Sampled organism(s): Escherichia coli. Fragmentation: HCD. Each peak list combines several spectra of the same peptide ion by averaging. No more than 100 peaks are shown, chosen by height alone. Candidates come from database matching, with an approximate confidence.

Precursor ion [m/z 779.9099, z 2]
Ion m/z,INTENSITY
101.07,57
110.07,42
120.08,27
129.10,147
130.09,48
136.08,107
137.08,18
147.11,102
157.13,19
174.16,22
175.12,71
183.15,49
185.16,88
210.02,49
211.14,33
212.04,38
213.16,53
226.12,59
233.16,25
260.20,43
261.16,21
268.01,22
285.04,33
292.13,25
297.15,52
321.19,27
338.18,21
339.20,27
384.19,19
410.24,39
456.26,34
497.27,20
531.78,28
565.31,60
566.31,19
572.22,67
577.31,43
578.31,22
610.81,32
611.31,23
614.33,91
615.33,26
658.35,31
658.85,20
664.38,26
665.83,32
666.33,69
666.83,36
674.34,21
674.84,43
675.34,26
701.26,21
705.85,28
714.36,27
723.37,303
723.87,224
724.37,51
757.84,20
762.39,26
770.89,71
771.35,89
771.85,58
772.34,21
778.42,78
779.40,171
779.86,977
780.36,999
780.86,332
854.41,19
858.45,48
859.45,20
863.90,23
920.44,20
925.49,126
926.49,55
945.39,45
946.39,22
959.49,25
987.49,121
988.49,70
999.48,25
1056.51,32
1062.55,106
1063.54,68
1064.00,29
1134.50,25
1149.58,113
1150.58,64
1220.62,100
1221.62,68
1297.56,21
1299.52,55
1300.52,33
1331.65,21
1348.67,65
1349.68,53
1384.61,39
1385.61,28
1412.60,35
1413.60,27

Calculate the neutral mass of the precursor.
1557.805 Da [(m/z − 1.00728) × 2].

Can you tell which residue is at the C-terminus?
Arginine [R].

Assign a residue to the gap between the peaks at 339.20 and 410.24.
They sit 71.04 apart, and that matches alanine (A) (residue mass 71.04).

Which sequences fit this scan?
LPQASHFNVGAVYR
Certainty: 99%
Lower-ranked matches: nothing close

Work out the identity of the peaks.
* 101.07 = immonium Q
* 110.07 = immonium H
* 120.08 = immonium F
* 136.08 = immonium Y
* 137.08 = immonium Y M+1
* 175.12 = y1
* 183.15 = a2
* 211.14 = b2
* 226.12 = internal PQ
* 297.15 = internal PQA
* 321.19 = b3-H2O
* 338.18 = y2
* 339.20 = b3
* 384.19 = internal PQAS
* 410.24 = b4
* 497.27 = b5
* 531.78 = y9^2+
* 565.31 = y5
* 566.31 = y5 M+1
* 610.81 = y11^2+
* 611.31 = y11^2+ M+1
* 664.38 = y6
* 665.83 = y12-H2O^2+
* 666.33 = y12-NH3^2+
* 666.83 = y12-NH3^2+ M+1
* 674.84 = y12^2+
* 675.34 = y12^2+ M+1
* 714.36 = y13-H2O^2+
* 723.37 = y13^2+
* 723.87 = y13^2+ M+1
* 724.37 = y13^2+ M+2
* 925.49 = y8
* 926.49 = y8 M+1
* 1062.55 = y9
* 1063.54 = y9 M+1
* 1149.58 = y10
* 1150.58 = y10 M+1
* 1220.62 = y11
* 1221.62 = y11 M+1
* 1331.65 = y12-NH3
* 1348.67 = y12
* 1349.68 = y12 M+1

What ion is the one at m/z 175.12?
Ion: y1. m/z: 175.12. Corresponds to the last residue (R), charge 1+.

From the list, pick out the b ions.
b2, b3, b4 and b5.